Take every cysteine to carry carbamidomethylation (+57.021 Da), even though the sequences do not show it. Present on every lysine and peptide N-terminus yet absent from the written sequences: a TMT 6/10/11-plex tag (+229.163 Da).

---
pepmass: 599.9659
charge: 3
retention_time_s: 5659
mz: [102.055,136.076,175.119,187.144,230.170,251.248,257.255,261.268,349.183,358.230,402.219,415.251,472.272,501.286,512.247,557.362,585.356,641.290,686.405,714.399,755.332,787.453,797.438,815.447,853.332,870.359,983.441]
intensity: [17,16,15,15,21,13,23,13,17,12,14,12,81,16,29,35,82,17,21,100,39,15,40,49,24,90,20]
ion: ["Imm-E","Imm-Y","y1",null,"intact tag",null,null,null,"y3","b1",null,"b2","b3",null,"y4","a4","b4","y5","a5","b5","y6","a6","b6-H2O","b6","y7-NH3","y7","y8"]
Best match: QGGIETIDNEYSSR (prob. 0.99)
Modifications: only the fixed ones | Calculated monoisotopic mass: 1796.8744 Da | Share of listed intensity explained: 89% | Neutral mass: 1796.876 Da

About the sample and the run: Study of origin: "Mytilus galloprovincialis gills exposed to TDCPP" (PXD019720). The sample originates from Mytilus galloprovincialis. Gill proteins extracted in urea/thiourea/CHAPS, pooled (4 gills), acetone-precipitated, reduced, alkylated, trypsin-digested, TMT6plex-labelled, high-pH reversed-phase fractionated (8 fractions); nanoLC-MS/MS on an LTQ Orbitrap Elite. Conditions of this sample: run type: fraction series; material: gills; mixed conditions: control, solvent control (acetone) and TDCPP 10 µg/L at 7 and 28 days; extract: high pH reversed-phase peptide fraction; fraction: fraction 1. Enzymatic digestion was performed using trypsin. The experiment used LTQ Orbitrap Elite as its mass spectrometer.